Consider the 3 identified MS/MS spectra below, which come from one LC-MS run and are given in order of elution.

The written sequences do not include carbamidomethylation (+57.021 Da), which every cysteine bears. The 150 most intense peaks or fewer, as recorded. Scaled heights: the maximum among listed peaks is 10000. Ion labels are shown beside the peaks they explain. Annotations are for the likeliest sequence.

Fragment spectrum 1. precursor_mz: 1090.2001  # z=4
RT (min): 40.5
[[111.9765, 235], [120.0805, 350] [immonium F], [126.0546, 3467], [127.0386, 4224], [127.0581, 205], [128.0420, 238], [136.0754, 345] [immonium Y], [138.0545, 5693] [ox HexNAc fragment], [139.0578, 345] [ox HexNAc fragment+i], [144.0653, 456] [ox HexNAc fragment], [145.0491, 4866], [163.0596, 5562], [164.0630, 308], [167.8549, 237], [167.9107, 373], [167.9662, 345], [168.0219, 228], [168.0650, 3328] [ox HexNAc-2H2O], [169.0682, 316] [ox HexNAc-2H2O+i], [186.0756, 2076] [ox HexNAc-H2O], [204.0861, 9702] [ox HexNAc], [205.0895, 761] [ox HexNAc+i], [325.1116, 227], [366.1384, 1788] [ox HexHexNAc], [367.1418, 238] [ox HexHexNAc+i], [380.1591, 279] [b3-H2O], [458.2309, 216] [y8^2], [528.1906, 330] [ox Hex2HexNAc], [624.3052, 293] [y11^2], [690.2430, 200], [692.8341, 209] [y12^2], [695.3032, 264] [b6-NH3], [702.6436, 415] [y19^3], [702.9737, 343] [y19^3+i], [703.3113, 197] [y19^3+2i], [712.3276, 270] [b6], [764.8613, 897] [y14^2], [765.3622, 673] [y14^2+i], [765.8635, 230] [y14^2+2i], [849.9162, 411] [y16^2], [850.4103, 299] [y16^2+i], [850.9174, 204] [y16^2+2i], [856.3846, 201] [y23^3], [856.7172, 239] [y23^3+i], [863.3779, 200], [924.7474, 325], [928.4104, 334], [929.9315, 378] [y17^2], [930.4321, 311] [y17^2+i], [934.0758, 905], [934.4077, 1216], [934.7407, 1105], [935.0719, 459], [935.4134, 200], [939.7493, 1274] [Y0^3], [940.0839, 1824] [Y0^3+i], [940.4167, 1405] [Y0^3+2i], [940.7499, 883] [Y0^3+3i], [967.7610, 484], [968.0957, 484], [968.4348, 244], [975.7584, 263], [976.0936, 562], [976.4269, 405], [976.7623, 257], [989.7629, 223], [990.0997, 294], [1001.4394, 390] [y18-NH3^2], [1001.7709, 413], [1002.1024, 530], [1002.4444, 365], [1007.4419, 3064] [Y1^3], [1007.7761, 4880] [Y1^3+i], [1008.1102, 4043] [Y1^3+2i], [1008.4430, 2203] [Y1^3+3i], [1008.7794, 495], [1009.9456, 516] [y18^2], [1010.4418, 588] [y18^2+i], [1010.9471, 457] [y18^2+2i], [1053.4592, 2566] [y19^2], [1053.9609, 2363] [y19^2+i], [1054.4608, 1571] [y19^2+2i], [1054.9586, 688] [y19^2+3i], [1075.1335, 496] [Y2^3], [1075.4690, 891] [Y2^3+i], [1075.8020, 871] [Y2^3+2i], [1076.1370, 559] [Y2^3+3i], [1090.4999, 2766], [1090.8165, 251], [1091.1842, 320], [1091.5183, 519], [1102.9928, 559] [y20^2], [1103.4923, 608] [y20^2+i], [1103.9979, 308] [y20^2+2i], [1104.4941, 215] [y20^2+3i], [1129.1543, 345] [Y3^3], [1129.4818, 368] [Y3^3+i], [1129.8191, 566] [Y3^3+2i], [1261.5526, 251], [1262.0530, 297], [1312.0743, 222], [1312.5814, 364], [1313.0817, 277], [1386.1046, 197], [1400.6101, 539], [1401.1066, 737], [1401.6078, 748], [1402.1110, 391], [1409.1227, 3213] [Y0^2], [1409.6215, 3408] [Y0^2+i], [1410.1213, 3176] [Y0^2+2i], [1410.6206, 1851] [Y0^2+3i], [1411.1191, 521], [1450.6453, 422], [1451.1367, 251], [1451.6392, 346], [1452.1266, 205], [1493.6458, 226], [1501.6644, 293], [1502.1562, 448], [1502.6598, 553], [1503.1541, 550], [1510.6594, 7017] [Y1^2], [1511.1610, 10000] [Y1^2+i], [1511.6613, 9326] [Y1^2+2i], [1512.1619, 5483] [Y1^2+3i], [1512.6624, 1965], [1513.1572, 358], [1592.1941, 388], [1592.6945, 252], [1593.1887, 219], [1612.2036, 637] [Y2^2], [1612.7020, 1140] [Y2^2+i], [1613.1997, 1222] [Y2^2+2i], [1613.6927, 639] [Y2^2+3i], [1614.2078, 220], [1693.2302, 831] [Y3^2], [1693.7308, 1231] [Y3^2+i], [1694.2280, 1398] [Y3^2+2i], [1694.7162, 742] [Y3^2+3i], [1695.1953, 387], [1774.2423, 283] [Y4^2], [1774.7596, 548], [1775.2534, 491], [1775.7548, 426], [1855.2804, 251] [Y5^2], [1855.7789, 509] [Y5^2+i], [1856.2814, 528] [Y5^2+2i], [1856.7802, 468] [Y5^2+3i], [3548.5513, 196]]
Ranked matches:
  YSFTN[+1540.5285]VSCCGIGSHNAFGCGRPNVR | probable
Mods: an N-glycan of composition HexNAc2Hex7 on N5
Molecular formula: C175H273N41O82S3
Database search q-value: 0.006
Protein: BnaC06g06810D protein (BnaC06g06810D, A0A078HIJ4)
Order taken from the database: Y1-S2, F3-N5, G10-I11, G12-S13, N15-F17, G18-R25

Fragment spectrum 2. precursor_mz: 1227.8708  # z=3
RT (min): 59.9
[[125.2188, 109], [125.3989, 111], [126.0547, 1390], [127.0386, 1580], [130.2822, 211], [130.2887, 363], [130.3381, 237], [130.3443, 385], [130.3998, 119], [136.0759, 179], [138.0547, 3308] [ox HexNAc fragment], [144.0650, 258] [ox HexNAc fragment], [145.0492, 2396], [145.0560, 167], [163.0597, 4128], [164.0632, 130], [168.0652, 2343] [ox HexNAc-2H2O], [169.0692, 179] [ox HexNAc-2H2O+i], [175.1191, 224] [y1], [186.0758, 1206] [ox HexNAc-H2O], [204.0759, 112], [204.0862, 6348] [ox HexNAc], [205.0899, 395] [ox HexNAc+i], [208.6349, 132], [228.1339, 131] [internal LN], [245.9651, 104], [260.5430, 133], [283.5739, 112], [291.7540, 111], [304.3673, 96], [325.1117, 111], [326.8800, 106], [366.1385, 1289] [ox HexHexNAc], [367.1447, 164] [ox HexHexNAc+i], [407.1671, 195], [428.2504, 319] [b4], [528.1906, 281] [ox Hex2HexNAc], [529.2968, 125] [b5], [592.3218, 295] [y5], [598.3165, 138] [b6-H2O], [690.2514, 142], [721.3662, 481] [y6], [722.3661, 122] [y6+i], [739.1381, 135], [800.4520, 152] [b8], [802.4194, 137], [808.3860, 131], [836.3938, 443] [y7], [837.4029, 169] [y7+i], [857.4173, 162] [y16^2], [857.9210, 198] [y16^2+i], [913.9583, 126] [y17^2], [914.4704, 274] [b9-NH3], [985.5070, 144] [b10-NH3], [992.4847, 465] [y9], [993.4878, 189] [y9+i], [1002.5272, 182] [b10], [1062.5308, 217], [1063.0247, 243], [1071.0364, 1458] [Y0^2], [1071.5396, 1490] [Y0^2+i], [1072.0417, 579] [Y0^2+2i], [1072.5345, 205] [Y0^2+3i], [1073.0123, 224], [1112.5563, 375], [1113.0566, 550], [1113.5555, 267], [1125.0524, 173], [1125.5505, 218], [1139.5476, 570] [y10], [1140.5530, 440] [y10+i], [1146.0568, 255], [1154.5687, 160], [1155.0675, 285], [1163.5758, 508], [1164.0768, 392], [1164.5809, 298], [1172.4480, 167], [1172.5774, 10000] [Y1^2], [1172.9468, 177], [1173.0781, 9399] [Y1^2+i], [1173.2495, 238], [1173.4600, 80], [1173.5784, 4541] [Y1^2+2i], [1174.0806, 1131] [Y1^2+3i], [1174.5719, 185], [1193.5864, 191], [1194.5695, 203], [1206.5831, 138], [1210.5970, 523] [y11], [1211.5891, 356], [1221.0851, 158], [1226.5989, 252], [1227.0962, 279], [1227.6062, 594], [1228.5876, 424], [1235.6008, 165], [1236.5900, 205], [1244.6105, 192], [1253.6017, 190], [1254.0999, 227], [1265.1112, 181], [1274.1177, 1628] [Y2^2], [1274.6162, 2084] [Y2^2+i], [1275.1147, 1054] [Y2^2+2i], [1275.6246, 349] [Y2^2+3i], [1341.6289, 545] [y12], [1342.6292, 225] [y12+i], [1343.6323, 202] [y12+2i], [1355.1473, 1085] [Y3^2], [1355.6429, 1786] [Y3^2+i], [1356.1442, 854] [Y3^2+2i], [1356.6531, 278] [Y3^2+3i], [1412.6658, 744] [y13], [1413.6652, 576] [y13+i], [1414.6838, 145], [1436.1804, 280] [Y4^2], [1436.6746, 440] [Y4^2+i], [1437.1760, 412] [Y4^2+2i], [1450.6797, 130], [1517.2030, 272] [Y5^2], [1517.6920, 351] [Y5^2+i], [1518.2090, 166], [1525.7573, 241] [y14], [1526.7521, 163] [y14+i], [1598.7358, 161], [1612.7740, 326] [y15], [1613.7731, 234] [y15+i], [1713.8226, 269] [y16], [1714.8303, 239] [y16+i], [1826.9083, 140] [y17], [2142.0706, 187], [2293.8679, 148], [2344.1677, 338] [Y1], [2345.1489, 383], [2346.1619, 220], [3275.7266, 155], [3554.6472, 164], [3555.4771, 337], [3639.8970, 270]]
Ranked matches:
  SLN[+1540.5285]LTSLAMAFGVDEGTMKR | probable
Mods: an N-glycan of composition HexNAc2Hex7 on N3
Molecular formula: C149H249N27O75S2
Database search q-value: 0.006
Order taken from the database: S1-N3, G12-V13, G16-K19

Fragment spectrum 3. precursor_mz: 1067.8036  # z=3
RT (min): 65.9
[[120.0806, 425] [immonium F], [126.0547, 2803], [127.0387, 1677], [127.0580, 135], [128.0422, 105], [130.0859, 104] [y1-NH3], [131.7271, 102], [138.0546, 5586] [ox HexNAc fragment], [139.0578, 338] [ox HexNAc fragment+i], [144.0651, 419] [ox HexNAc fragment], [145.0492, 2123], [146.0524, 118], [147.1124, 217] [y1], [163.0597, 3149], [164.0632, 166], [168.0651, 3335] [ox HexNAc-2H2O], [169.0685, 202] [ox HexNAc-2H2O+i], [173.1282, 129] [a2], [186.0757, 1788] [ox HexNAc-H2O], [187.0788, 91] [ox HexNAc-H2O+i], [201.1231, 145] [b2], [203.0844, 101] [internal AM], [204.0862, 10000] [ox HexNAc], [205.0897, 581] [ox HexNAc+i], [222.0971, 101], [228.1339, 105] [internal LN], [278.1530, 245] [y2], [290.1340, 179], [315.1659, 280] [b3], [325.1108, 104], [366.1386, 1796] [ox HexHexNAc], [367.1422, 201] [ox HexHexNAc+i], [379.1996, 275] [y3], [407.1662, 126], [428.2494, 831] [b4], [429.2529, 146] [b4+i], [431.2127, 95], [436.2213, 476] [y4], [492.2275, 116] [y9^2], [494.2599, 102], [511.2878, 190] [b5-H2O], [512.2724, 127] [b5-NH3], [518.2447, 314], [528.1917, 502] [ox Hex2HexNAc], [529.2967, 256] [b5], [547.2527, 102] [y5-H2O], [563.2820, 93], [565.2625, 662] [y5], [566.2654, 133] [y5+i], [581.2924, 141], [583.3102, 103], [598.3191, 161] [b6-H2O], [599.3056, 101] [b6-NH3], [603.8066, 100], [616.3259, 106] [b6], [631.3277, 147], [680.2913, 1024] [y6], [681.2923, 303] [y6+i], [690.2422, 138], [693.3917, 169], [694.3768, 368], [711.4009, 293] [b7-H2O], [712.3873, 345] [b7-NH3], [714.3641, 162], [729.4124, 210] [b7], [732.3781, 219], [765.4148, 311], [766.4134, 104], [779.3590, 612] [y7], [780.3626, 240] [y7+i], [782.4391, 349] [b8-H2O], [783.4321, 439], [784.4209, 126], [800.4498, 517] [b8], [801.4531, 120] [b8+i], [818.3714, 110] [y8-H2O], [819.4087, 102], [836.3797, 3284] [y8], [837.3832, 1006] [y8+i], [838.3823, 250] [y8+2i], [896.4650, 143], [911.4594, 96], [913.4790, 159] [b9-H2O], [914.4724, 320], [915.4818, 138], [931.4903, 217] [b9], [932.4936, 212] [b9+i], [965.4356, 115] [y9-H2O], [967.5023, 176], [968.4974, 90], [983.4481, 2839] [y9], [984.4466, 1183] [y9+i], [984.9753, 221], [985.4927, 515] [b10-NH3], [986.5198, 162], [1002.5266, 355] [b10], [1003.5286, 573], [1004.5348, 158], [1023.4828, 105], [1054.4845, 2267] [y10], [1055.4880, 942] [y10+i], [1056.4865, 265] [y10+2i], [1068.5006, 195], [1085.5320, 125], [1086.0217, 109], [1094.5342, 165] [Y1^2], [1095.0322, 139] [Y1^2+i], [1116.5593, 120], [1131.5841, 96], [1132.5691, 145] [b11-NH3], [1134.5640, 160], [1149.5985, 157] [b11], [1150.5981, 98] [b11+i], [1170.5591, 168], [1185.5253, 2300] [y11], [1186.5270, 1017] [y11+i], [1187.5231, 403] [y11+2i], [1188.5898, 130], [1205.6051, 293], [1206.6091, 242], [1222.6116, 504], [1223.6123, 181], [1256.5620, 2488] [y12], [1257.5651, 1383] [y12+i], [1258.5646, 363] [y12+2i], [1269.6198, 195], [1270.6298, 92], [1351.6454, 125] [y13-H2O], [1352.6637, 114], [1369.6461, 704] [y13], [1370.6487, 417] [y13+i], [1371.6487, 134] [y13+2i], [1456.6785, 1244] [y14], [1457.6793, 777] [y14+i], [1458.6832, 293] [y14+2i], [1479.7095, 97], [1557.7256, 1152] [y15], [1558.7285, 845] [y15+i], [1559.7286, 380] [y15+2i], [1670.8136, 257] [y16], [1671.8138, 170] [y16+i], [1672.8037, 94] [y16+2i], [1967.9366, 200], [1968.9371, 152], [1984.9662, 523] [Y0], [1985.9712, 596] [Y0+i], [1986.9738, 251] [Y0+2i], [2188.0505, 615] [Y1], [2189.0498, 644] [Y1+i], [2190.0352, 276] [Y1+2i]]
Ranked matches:
  SLN[+1216.4229]LTSLAMAFGVDEGTMK | probable
Mods: an N-glycan of composition HexNAc2Hex5 on N3
Molecular formula: C131H217N23O64S2
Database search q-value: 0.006
Order taken from the database: S1-L2

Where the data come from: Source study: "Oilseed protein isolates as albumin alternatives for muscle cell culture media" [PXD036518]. Proteolysis was carried out with trypsin. Spectra were recorded on Orbitrap Exploris 480 using HCD fragmentation.